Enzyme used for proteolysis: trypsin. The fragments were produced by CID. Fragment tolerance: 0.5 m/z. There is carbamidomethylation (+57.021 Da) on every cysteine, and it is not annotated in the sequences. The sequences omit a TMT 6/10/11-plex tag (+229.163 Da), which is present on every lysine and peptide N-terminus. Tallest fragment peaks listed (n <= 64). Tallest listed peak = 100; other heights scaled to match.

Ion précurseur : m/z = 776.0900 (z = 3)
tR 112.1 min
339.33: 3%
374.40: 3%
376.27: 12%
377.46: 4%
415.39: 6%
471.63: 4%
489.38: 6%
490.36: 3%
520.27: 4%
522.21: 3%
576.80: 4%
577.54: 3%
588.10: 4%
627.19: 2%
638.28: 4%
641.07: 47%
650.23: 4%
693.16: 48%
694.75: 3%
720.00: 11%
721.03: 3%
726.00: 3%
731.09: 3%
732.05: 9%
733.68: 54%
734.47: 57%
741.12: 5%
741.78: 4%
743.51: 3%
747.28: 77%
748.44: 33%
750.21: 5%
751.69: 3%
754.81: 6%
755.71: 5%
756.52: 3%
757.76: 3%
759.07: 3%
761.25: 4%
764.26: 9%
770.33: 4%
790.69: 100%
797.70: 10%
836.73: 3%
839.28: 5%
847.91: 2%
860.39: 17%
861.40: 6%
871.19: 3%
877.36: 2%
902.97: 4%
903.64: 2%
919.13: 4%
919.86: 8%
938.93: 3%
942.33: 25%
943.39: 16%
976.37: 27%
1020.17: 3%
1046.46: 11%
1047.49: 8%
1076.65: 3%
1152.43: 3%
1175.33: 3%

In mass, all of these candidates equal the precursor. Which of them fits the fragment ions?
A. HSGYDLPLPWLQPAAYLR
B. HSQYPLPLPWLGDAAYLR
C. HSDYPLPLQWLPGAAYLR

Answer: C

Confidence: almost certain
Matched peaks:
* 471.63 = b6++
* 522.21 = y4
* 641.07 = b9++
* 650.23 = y6
* 693.16 = y12++
* 733.68 = b10++
* 747.28 = y7
* 748.44 = y7 isotope
* 790.69 = b11++
* 797.70 = y14++
* 860.39 = y8
* 861.40 = y8 isotope
* 902.97 = b14++
* 942.33 = b6
* 943.39 = b6 isotope
* 1046.46 = y9
* 1047.49 = y9 isotope
* 1076.65 = b17++
* 1152.43 = b8